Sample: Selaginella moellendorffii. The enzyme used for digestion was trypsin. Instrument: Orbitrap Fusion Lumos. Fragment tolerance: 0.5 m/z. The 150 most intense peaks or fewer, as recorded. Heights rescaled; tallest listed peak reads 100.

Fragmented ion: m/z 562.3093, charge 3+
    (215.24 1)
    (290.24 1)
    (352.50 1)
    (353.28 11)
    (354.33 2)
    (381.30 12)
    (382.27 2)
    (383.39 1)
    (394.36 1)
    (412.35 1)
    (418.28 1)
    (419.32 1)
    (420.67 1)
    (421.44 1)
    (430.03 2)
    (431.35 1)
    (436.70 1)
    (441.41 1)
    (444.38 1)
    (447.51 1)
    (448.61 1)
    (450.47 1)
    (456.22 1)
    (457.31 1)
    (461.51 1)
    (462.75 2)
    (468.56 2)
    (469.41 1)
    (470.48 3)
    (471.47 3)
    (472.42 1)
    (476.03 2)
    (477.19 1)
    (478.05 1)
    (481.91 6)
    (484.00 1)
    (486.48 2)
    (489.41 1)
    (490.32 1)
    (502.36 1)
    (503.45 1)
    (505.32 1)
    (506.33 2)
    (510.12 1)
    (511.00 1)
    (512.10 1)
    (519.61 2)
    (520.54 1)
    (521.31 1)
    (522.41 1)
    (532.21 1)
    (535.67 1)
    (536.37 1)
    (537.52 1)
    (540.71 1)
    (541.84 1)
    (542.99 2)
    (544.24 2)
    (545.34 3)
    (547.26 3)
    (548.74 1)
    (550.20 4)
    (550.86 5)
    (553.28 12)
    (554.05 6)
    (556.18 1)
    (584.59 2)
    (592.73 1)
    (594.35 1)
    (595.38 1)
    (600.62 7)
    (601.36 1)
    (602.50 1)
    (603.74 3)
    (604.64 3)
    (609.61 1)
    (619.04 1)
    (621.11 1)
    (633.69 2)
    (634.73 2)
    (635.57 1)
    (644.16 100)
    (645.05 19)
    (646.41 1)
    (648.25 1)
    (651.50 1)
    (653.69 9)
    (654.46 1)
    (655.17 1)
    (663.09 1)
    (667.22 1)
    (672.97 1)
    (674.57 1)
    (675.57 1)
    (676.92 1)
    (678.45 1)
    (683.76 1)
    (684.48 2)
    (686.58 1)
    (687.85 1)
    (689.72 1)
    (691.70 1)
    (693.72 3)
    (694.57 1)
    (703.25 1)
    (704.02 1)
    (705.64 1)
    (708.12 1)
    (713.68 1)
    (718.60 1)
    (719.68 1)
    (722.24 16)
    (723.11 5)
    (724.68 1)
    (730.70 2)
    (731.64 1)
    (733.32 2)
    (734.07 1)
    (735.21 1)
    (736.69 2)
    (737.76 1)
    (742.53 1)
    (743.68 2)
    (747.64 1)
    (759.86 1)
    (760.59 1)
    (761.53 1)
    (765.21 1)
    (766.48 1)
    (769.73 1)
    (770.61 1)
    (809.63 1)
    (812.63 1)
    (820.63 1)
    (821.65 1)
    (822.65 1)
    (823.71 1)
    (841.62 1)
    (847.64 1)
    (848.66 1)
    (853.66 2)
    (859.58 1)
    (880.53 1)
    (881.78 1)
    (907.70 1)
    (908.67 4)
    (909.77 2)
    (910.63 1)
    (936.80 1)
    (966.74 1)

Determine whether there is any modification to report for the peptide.
No, nothing to report.

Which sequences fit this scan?
ELGVSDILAPSNVDKK [confident]

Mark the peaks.
542.99 -> y10^2+ | 600.62 -> y11^2+ +D | 644.16 -> y12^2+ +S | 693.72 -> y13^2+ +V | 722.24 -> y14^2+ +G | 481.91 -> y14^3+ | 381.30 -> b4-18 | 382.27 -> b4-18 iso1

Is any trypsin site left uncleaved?
After K15; 1 in total.

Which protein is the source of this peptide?
6-phosphogluconate dehydrogenase, decarboxylating (SELMODRAFT_168478, D8R545), residues 314 to 329.

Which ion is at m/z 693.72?
The ion observed at m/z 693.72 is y13^2+. It represents the last 13 residues (VSDILAPSNVDKK), charge 2+.